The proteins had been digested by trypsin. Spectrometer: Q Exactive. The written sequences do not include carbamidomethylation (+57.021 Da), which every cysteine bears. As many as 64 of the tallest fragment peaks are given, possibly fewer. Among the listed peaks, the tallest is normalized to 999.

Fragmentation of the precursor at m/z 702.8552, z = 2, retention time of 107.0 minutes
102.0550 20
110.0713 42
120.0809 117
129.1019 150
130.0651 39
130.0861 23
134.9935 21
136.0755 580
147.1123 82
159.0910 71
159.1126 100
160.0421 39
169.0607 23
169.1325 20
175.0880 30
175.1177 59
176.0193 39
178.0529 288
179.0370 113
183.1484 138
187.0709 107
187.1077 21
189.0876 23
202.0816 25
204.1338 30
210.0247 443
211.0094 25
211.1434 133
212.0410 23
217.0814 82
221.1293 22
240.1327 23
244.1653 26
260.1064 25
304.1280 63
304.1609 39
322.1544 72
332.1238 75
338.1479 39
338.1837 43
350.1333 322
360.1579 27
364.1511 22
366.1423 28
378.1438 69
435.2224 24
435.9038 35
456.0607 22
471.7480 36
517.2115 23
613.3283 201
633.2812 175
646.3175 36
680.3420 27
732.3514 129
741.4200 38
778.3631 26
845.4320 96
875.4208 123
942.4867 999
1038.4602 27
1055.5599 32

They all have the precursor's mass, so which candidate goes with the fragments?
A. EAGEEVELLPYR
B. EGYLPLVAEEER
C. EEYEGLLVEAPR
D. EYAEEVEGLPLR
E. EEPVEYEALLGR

B. b and y ions matched: 2 for A, 10 for B, 1 for C, 2 for D and 1 for E.

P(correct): 99%
Fragment ions:
mz,ion
102.0550,a1
136.0755,imm Y
169.0607,b2-H2O
175.1177,y1
183.1484,internal-LP-CO
187.0709,b2
211.1434,internal-LP
304.1609,y2
332.1238,b3-H2O
350.1333,b3
471.7480,y8++
633.2812,y5
732.3514,y6
845.4320,y7
942.4867,y8
1055.5599,y9